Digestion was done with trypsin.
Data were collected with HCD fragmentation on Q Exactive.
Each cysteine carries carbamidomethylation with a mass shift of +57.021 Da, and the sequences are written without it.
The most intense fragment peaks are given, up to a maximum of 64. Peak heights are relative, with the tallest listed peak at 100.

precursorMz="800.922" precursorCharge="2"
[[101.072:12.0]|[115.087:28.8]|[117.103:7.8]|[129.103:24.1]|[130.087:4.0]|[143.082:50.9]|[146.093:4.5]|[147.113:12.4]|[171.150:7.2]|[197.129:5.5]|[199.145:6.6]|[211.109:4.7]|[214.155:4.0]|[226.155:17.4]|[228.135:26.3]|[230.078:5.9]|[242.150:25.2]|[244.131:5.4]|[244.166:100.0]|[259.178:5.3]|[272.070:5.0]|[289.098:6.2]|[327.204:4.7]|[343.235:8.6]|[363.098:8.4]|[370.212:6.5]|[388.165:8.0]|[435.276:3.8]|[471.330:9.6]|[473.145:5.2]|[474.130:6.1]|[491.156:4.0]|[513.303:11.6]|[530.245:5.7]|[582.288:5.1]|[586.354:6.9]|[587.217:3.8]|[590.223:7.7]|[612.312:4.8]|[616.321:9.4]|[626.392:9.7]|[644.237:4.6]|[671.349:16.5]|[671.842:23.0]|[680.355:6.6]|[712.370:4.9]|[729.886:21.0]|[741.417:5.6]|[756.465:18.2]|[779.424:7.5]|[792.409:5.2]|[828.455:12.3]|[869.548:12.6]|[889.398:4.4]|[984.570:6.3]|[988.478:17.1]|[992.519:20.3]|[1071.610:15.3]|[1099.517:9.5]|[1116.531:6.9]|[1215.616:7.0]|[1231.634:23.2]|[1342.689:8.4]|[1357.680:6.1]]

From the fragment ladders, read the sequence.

Precursor neutral mass is 1599.829 Da (m/z 800.922, charge state 2+).

y series, read from the C-terminus, beginning at water plus a proton (19.018):
y1 147.113: +128.095 = K
y2 244.166: +97.053 = P
y3 343.235: +99.069 = V
y4 471.330: +128.095 = K
y5 586.354: +115.024 = D
y7 756.465: +170.111 = a gap that may be A + V, or G + L/I (this step gives no order)
y8 869.548: +113.083 = L/I
y9 984.570: +115.022 = D
y10 1071.610: +87.040 = S
y11 1231.634: +160.024 = C(+57.02)
Step from the final y ion to the whole peptide (MH+): 369.20 = residues left unassigned

Reading the b ions from the N-terminus, with a proton (1.007) as the start:
b? 143.082: +142.075 = perhaps A + A
b? 242.150: +99.068 = V
b? 370.212: +128.062 = Q
b? 530.245: +160.033 = C(+57.02)
b? 1357.680: +827.435 = residues left unassigned
What is left from the last b ion to MH+ less water: 225.15 = a gap that may be K + P (this step gives no order)

What the steps support is [gap 142.075]VQCSDL[gap 170.111]DKVPK; they leave the rest open. Mass does not tell L from I, so L stands for either.

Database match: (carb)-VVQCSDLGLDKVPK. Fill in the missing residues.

- (carb)-V: calculated 142.074, observed 142.075
- GL: calculated 170.106, observed 170.111
The whole peptide comes to 1599.829 Da, against 1599.829 measured.

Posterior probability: 0.85
What each peak is: y2+ at 244.166, b1+ at 143.082, a1+ at 115.087, VQ internal at 228.135, b2+ at 242.150, y1-H2O+ at 129.103, y11+ at 1231.634, y12-NH3++ at 671.842, y13++ at 729.886, y7+ at 756.465, y2-H2O+ at 226.155, y12-H2O++ at 671.349, y10+ at 1071.610, y8+ at 869.548, y1+ at 147.113, Imm-Q at 101.072, y4+ at 471.330, y11++ at 616.321, y3+ at 343.235, CSD internal at 363.098, VQC internal at 388.165, y5+ at 586.354, y12++ at 680.355, b3+ at 370.212, y9+ at 984.570, QC internal at 289.098, b12+ at 1357.680, b4+ at 530.245, VP internal at 197.129, DK internal at 244.131, precursor-NH3++ at 792.409, QCSD internal at 491.156, a2+ at 214.155, y1-NH3+ at 130.087, y8++ at 435.276